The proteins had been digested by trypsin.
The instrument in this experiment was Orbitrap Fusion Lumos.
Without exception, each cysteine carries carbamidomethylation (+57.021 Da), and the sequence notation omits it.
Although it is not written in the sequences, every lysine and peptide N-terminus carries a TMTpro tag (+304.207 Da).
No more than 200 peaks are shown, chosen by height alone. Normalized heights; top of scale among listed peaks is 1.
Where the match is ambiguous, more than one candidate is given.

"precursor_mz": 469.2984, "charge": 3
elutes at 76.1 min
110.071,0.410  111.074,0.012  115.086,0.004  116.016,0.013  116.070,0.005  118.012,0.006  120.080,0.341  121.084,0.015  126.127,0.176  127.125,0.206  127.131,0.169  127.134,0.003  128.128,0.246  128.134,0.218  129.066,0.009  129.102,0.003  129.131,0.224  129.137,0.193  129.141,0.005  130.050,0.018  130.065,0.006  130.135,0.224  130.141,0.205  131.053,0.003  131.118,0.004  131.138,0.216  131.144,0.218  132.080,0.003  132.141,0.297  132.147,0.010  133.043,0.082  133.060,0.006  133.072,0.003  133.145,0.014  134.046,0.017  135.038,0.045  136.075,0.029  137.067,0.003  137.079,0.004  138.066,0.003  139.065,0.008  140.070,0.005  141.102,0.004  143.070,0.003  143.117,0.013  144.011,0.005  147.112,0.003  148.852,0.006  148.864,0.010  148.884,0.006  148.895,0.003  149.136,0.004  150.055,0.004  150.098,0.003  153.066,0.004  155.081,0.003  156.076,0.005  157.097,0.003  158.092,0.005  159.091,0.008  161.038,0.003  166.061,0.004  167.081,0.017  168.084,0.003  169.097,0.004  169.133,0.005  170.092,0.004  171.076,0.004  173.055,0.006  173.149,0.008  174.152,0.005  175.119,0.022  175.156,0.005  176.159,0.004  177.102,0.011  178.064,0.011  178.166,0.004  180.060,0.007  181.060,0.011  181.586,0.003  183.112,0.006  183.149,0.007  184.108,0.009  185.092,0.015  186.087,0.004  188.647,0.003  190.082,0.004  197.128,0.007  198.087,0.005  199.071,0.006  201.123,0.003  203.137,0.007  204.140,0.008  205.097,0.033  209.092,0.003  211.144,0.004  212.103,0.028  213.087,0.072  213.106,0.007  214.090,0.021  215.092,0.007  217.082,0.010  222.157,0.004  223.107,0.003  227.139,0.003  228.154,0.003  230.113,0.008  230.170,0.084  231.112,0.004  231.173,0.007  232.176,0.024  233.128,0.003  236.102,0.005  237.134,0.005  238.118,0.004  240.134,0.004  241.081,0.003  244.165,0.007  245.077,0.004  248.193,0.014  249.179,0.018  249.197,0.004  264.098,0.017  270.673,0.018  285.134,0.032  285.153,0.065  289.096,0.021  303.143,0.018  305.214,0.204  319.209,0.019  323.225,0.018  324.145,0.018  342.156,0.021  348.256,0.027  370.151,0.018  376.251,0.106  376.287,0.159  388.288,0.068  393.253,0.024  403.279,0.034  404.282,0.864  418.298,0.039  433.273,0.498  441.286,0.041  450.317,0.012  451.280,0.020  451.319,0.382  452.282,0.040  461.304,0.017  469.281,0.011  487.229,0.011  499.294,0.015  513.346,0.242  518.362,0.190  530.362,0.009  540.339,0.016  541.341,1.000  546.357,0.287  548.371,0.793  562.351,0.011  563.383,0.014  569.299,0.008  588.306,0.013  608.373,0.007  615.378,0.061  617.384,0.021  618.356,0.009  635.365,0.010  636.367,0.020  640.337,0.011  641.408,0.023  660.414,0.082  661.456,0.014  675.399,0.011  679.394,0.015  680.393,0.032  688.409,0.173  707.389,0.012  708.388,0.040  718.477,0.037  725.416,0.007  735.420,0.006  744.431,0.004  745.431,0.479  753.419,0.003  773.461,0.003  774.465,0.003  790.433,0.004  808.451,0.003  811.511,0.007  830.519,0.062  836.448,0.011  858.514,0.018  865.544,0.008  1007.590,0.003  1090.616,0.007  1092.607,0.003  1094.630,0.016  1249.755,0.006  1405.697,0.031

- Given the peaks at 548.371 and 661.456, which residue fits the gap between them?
  The two peaks differ by 113.085; this matches leucine or isoleucine (L/I), residue mass 113.084.

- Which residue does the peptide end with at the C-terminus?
  It is lysine (K).

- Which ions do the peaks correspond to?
  541.341 b2; 404.282 b1; 548.371 y2; 433.273 y5^2; 745.431 b4; 110.071 imm(H); 451.319 y1; 120.080 imm(F); 132.141 reporter; 128.128 reporter; 513.346 a2; 129.131 reporter; 130.135 reporter; 131.144 reporter; 128.134 reporter; 131.138 reporter; 127.125 reporter; 130.141 reporter; 305.214 tag ion; 129.137 reporter; 126.127 reporter; 688.409 b3; 127.131 reporter; 376.287 a1; 660.414 a3; 830.519 a5; 718.477 y4; 205.097 internal FG; 285.134 internal HF; 342.156 internal HFG; 858.514 b5; 121.084 imm(F) M+1; 133.145 reporter; 661.456 y3; 111.074 imm(H) M+1; 177.102 internal FG-CO; 132.147 reporter; 530.362 y2-H2O; 865.544 y5; 183.149 internal LP-CO; 129.141 reporter; 211.144 internal LP; 127.134 reporter

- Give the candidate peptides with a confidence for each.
  VHFGLPK (confident)